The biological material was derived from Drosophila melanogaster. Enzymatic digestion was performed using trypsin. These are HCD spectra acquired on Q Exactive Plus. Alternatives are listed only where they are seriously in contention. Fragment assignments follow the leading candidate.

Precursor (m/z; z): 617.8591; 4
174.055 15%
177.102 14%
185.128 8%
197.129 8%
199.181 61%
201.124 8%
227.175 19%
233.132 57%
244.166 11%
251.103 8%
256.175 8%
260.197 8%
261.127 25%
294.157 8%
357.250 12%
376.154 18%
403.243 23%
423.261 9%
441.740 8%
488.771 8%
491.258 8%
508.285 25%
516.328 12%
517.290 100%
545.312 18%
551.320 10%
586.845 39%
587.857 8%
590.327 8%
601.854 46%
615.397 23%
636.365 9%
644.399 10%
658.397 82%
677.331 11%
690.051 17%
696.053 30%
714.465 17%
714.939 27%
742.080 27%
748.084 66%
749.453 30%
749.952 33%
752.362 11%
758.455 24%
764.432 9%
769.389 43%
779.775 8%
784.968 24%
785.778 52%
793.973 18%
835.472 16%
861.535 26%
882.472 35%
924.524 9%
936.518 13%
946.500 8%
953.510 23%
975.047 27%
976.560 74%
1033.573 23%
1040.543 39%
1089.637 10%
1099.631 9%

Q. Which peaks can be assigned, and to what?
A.
260.197 y2 +IK
423.261 y3 +Y
551.320 y4 +Q
769.389 y5 +W(+31.99)
882.472 y6 +L
441.740 y6++
953.510 y7 +A
1040.543 y8 +S
924.524 y15++
975.047 y16++ +T
696.053 y17+++ +H
748.084 y19+++ +GV
785.778 y20+++ +L
227.175 b2 +LL
601.854 b11++
658.397 b12++ +I
714.939 b13++ +I
758.455 b14++ +S
793.973 b15++ +A
752.362 y5-NH3
749.453 b14-H2O++
784.968 b15-H2O++
199.181 a2
185.128 int AL
197.129 int PV
201.124 int IS
294.157 int GVH
749.952 b14-H2O++ M+1

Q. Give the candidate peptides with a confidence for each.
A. LLGVHTQTRPVIISALW(+31.99)QYIK [high]

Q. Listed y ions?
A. y2, y3, y4, y5, y6, y7, y8, y15, y16, y17, y19 and y20.

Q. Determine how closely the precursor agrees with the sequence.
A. The theoretical value, m/z 617.8561, yields a relative error of +4.9 ppm.

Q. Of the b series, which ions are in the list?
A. b2, b11, b12, b13, b14 and b15.

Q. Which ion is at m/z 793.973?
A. The peak at m/z 793.973 is b15++: the first 15 residues (LLGVHTQTRPVIISA), charge 2+.